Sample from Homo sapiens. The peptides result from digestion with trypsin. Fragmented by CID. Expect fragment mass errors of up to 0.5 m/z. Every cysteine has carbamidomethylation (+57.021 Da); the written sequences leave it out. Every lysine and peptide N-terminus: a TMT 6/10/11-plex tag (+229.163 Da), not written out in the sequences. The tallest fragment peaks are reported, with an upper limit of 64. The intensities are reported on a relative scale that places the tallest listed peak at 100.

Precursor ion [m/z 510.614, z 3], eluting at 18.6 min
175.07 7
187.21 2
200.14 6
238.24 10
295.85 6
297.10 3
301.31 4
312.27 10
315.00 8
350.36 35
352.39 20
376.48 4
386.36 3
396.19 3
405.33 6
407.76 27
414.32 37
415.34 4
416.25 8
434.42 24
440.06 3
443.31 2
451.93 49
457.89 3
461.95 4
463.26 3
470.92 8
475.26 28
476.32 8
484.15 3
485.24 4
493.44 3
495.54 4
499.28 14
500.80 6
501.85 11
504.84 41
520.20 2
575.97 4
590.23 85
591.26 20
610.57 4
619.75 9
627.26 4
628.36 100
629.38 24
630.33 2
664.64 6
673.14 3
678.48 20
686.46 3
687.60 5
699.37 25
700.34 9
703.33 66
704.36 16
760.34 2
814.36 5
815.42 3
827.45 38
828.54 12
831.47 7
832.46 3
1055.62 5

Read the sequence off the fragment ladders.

Precursor record: m/z 510.614 | charge 3+ | neutral mass 1528.820 Da.

For the y series, read from the C-terminus and start from water plus a proton (19.018):
y1 175.07: +156.05 = R
y2 312.27: +137.20 = H
y3 475.26: +162.99 = Y
y4 590.23: +114.97 = D
y5 703.33: +113.10 = L/I
y6 831.47: +128.14 = Q
Step from the final y ion to the whole peptide (MH+): 698.36 = a stretch that the mass alone does not identify

Reading from the N-terminal end, the b series starts at a proton (1.007):
b1 301.31: +300.30 = A with the terminal +229.16
b(n) 628.36: +327.05 = a stretch that the mass alone does not identify
b(n) 699.37: +71.01 = A
b(n) 827.45: +128.08 = Q
b(n) 1055.62: +228.17 = maybe D + L/I, or E + V, or M + P, or N + N; order not shown
Final b -> MH+ less water: 456.20 = maybe K(+229.16) + V; order not shown

Reading, N- to C-terminus: A<gap 327.05>AQLDYHR (unresolved stretches are given as masses). Mass does not tell L from I, so L stands for either.

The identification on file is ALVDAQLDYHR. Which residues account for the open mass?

- LVD: calculated 327.179, observed 327.05
Calculated mass 1528.820 Da; observed 1528.820 Da.

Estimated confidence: secure
Peak annotations: y1 175.07; y3(2+) 238.24; b1 301.31; y2 312.27; b5(2+) 350.36; y5(2+) 352.39; a2 386.36; b2-H2O 396.19; b2 or b6(2+) 414.32; y6(2+) 416.25; y7(2+) 451.93; b7(2+) 470.92; y3 475.26; y3 isotope 476.32; p-H2O(3+) 504.84; y4 590.23; y4 isotope 591.26; b4 628.36; b4 isotope 629.38; b10(2+) 678.48; b5 699.37; b5 isotope 700.34; y5 703.33; y5 isotope 704.36; y6-NH3 814.36; y6-NH3 isotope 815.42; b6 827.45; b6 isotope 828.54; y6 831.47; y6 isotope 832.46; b8 1055.62